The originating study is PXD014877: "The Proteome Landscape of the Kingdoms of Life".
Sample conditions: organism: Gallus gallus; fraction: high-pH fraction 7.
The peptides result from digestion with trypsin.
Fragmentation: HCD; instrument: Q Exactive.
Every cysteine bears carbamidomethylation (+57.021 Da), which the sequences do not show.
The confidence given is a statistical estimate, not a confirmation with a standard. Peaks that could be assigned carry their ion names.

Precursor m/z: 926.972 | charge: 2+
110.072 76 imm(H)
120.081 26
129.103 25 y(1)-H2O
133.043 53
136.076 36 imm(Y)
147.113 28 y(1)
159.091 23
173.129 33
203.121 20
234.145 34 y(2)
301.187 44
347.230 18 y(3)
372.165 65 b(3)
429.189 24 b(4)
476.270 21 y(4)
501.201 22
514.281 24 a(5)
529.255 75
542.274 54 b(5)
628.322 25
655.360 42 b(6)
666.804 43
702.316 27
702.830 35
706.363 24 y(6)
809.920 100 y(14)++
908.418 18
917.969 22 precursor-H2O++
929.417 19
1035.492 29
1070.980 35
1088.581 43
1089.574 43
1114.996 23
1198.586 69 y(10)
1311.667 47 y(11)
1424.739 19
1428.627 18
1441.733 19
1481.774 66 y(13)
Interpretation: YAHGLISEYITEELSK (99%)
Theoretical neutral mass: 1851.9254 Da
Cleavages seen: 10 of 15
Order not fixed by the main ion series: Y1-A2, S7-I10, T11-E12